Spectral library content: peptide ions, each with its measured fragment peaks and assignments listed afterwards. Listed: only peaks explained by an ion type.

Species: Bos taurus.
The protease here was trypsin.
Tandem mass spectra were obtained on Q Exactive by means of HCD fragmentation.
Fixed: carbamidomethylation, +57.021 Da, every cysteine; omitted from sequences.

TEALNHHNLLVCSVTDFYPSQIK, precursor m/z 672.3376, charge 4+
147.1128(0.125) <y1>
286.6743(0.153) <y5++>
313.1511(0.148) <int(PSQ)>
475.2881(0.077) <y4>
515.7551(0.223) <b9++>
572.3436(1.000) <y5>
621.8335(0.283) <b11++>
701.8528(0.129) <b12++>
702.3527(0.137) <b12++ 13C>
735.4044(0.252) <y6>
736.3616(0.317) <b13-H2O++>
736.8682(0.339) <b13-H2O++ 13C>
785.8962(0.099) <b14-H2O++>
882.4674(0.203) <y7>
893.9296(0.114) <b16-H2O++>
902.9391(0.236) <b16++>
997.5099(0.129) <y8>
1098.5273(0.473) <y9>
1143.5995(0.110) <b10>
1242.6812(0.079) <b11>
ID confidence: confident